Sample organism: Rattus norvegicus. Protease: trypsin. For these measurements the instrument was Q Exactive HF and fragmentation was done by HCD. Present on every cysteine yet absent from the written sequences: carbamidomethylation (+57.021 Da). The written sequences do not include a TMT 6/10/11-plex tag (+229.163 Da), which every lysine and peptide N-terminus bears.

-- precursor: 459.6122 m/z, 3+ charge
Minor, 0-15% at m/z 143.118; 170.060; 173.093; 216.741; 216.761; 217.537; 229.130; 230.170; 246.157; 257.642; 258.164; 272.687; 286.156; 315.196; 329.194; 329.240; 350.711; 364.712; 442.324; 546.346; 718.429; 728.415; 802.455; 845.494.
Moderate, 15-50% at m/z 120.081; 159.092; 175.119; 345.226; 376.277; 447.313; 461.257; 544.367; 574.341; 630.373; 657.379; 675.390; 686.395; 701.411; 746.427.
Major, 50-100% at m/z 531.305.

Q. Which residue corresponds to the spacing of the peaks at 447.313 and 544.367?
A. For a gap of 97.054, the match is proline (P), with residue mass 97.053.

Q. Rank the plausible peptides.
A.
  VIEDFPAK [99%]

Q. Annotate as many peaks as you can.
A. 376.277: y1 | 447.313: y2 | 544.367: y3 | 272.687: y3++ | 329.240: b1 | 442.324: b2 | 686.395: b4 | 120.081: F immonium | 230.170: cleaved tag
Apparently also in the isolation window: SSGLTAVWVAR (3+), giving 175.119: y1 | 246.157: y2 | 345.226: y3 | 461.257: b3 | 531.305: y4 | 574.341: b4 | 630.373: y5 | 675.390: b5 | 701.411: y6 | 746.427: b6 | 802.455: y7 | 845.494: b7